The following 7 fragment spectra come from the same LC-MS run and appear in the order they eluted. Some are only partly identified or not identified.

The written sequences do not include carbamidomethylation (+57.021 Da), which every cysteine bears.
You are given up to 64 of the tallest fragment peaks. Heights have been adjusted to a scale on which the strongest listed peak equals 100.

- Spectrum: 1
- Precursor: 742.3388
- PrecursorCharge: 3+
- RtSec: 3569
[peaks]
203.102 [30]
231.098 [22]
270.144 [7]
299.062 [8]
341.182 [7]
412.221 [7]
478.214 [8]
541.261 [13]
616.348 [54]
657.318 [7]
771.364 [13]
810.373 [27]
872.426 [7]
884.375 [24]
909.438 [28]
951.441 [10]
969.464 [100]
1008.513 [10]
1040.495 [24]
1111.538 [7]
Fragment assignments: y5 (657.318); y7 +TN (872.426); y8 +P (969.464); y9 +A (1040.495); y10 +A (1111.538); b2 +TE (231.098); b8 (771.364); y8-H2O (951.441); a2 (203.102); internal PAT (270.144); internal PATA (341.182); internal PATAAE (541.261)
Match: TEPATAAENNDAAPTNSFFEK (confidence 90%)

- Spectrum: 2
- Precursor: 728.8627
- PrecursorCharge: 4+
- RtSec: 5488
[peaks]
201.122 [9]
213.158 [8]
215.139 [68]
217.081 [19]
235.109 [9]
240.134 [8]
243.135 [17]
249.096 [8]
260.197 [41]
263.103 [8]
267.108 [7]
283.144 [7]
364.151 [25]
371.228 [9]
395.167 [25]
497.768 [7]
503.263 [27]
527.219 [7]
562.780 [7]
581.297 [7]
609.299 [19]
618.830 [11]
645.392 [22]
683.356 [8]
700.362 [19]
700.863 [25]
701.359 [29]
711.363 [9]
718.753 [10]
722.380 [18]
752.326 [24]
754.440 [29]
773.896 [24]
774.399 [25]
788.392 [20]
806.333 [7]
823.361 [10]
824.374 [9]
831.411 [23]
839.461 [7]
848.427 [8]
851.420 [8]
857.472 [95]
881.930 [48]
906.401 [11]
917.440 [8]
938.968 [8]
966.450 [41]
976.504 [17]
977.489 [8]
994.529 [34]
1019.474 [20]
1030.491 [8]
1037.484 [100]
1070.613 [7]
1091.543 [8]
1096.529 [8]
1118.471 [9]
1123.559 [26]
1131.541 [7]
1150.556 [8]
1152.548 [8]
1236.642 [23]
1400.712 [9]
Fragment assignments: y2 +LK (260.197); y5 +QKE (645.392); y7 +PD (857.472); y8 +H (994.529); y8^2 (497.768); y9 +E (1123.559); y10 +L (1236.642); y10^2 (618.830); y11^2 +Y (700.362); y12^2 +F (773.896); y13^2 +D (831.411); y14^2 +T (881.930); b2 +TI (215.139); b5 +QEH (609.299); b6 +I (722.380); b7 +E (851.420); b8 +D (966.450); b9 +A (1037.484); y3-H2O (371.228); y7-H2O (839.461); b9-H2O (1019.474); internal TD (217.081); internal DF-CO (235.109); internal IE (243.135); internal EH-H2O (249.096); internal DF (263.103); internal EH (267.108); internal TDF (364.151); internal QEH (395.167); internal PDQKEL (711.363); y11^2 iso1 (700.863); y11^2 iso2 (701.359); y12^2 iso1 (774.399)
Match: TIQEHIEDAITDFYLEHPDQKELK (confidence 99%)
Probably mixed in: ADKFSWISTGGGASMELLEGK, 3+, precursor 728.69. Ions: b7 (848.427); y9 (977.489); y11 (1091.543); b11 (1150.556)

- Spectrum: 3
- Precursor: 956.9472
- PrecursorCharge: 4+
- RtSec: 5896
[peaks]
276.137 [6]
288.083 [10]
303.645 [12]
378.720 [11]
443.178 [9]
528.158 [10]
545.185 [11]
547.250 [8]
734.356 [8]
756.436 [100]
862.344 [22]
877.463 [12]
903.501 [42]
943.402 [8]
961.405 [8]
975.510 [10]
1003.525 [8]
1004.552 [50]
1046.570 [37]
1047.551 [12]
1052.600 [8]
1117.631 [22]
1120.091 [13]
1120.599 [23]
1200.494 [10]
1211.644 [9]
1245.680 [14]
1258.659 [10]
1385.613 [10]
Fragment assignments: y6 (756.436); y6^2 (378.720); y7 +F (903.501); y8 +T (1004.552); y9 +L (1117.631); y10 +Q (1245.680); y15^2 (877.463); y18^2 +PLQ (1046.570); y19^2 +F (1120.091); b3 +GDD (288.083); b5 +QE (545.185); b5-NH3 (528.158); y19^2 iso1 (1120.599)
Match: GDDQEFSEENCFQFPLQHSGNIQLTFPENIRK (confidence 90%)

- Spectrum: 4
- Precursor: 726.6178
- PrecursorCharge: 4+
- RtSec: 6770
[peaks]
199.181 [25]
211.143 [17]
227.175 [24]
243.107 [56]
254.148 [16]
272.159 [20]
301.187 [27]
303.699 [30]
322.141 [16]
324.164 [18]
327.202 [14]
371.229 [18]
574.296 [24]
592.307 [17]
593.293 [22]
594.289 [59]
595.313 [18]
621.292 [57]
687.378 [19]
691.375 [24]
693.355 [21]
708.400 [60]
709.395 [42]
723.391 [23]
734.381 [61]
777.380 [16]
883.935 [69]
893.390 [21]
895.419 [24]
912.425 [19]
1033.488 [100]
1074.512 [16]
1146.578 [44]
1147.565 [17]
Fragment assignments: y5 (594.289); y6 +V (693.355); y9 +PNE (1033.488); y10 +L (1146.578); y16^2 (883.935); b3 +GYT (322.141); b8-H2O (893.390); internal SHV (324.164); internal PAESHV (621.292)
Match: GYTFDDVLLIPAESHVLPNEVSMQTK (confidence 60%)

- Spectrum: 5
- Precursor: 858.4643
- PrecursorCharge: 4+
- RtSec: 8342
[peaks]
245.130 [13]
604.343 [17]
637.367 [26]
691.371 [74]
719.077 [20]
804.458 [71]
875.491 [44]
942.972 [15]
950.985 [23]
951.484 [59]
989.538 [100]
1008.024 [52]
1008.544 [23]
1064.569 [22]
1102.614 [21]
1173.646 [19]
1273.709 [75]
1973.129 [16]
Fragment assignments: y5 (604.343); y6 +S (691.371); y7 +L (804.458); y8 +A (875.491); y9 +N (989.538); y10 +I (1102.614); y11 +A (1173.646); b17^2 (950.985); internal LM (245.130)
Match: YDAIKEKLPQADNETIAILMAINALSTQLSR (confidence 90%)

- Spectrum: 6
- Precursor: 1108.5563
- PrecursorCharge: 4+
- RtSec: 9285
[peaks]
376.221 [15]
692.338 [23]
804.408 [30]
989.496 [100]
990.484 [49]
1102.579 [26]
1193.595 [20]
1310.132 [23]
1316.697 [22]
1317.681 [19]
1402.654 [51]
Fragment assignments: y3 +TQK (376.221); y7 (804.408); y9 +GQ (989.496); y10 +L (1102.579); y13 +NDA (1402.654); b12 (1316.697); b21^2 (1193.595)
Match: LVSIDFKEAVVDPDDRETLQDMTVQAINDALGQIEDATQK (confidence 60%)

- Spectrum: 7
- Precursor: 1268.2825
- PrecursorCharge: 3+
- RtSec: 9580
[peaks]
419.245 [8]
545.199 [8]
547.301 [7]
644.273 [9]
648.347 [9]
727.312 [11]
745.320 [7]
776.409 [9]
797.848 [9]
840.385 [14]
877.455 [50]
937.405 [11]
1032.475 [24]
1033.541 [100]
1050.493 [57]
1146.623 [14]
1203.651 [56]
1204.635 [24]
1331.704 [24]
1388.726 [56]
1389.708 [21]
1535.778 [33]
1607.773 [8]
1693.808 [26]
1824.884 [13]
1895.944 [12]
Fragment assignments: y3 +MLR (419.245); y4 +Q (547.301); y5 +T (648.347); y6 +Q (776.409); y7 +T (877.455); y9 +GV (1033.541); y10 +I (1146.623); y11 +G (1203.651); y12 +Q (1331.704); y13 +G (1388.726); y14 +F (1535.778); y17 +MSA (1824.884); y18 +A (1895.944); b10 (937.405); b11 +L (1050.493); b11-H2O (1032.475); internal PSDNM (545.199); internal PSDNMV (644.273)
Match: FGMGSEASGLLPSDNMVTIAMSAFGQGIGVTQTQMLR (confidence 90%)

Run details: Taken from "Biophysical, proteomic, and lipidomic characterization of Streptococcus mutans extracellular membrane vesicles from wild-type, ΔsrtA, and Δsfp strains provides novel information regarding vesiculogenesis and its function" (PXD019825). The biological material was derived from Streptococcus mutans serotype C. Experimental condition: material: cytoplasmic membrane; medium: Terleckyj defined medium; genotype: sfp deletion. Proteins were cut into peptides with trypsin. Instrument | Q Exactive HF.